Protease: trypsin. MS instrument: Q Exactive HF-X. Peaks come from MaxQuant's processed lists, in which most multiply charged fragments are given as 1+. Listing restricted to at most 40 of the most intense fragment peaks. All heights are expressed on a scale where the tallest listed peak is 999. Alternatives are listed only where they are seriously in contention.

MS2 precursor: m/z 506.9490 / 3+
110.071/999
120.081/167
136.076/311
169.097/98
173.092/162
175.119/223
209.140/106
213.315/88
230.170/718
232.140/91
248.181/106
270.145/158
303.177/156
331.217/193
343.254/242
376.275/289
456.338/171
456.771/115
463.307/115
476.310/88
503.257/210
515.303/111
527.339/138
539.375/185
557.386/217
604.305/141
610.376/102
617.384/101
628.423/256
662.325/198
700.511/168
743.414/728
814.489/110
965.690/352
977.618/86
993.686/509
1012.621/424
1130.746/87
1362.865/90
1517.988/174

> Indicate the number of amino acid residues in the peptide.
Residues: 12.

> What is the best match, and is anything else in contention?
[TMT6plex]-LITAADTTAEQR (99%)

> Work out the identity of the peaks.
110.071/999 n/a
120.081/167 n/a
136.076/311 n/a
169.097/98 n/a
173.092/162 n/a
175.119/223 y1
209.140/106 n/a
213.315/88 n/a
230.170/718 tag ion
232.140/91 n/a
248.181/106 n/a
270.145/158 n/a
303.177/156 y2
331.217/193 n/a
343.254/242 b1
376.275/289 n/a
456.338/171 b2
456.771/115 n/a
463.307/115 n/a
476.310/88 n/a
503.257/210 y4
515.303/111 n/a
527.339/138 n/a
539.375/185 b3-H2O
557.386/217 b3
604.305/141 y5
610.376/102 n/a
617.384/101 n/a
628.423/256 b4
662.325/198 n/a
700.511/168 n/a
743.414/728 n/a
814.489/110 b6
965.690/352 n/a
977.618/86 n/a
993.686/509 n/a
1012.621/424 n/a
1130.746/87 n/a
1362.865/90 n/a
1517.988/174 n/a

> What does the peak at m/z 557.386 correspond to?
The m/z 557.386 peak is b3, meaning the first 3 residues (LIT), charge 1+.

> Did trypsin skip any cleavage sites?
The peptide contains none.